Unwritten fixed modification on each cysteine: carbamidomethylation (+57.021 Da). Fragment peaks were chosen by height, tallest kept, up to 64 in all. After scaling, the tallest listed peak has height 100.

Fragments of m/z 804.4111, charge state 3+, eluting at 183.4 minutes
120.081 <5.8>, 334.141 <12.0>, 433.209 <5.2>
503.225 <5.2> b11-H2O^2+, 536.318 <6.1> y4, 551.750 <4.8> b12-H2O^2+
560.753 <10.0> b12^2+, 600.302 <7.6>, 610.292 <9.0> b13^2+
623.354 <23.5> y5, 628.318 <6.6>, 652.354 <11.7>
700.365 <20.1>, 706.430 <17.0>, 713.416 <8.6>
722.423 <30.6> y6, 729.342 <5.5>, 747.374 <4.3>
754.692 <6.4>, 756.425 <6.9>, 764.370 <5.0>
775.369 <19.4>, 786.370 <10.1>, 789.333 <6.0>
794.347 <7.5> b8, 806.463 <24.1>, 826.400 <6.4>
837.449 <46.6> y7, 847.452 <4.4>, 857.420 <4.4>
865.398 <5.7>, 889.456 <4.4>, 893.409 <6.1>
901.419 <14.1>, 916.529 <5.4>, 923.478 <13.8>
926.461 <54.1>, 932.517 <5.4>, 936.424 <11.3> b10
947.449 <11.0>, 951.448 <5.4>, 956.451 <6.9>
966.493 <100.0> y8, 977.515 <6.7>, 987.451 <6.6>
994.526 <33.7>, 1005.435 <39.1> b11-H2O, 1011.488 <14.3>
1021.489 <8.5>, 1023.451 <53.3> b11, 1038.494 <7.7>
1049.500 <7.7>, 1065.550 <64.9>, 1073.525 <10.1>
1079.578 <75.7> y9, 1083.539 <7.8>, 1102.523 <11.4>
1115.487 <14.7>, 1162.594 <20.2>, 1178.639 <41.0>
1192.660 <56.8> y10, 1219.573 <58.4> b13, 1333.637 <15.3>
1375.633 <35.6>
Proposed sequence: AGSQTPHDAASPVLLEDVSVVYR (99%)
Molecular formula: C105H167N29O36
Calculated mass: 2410.2129 Da
Error: -0.6 ppm
Matched intensity: 46%
Bond coverage: 11 of 22
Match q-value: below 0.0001
Source protein: Uncharacterized protein (BN1205_067910, B9Q850)
Precursor neutral mass: 2410.211 Da
Residues the ladder does not order: A1-D8, V20-R23

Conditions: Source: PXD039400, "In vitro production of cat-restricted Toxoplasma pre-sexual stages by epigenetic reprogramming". Organisms in this study: Homo sapiens and Toxoplasma gondii RH. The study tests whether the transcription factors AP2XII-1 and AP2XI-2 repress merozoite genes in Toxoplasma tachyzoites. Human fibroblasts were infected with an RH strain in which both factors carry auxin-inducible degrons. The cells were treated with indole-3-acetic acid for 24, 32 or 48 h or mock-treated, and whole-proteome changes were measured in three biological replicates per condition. Recorded for this sample: strain: RH AP2XII-1 mAID / AP2XI-2 mAID; material: infected human foreskin fibroblast cells; genotype: AP2XII-1 and AP2XI-2 conditional double knockdown (auxin-inducible degron); treatment: indole-3-acetic acid (AP2 depletion); time: 48 h; medium: DMEM with 10% fetal bovine serum. Proteolysis was carried out with trypsin. Tandem mass spectra were obtained on Q Exactive HF.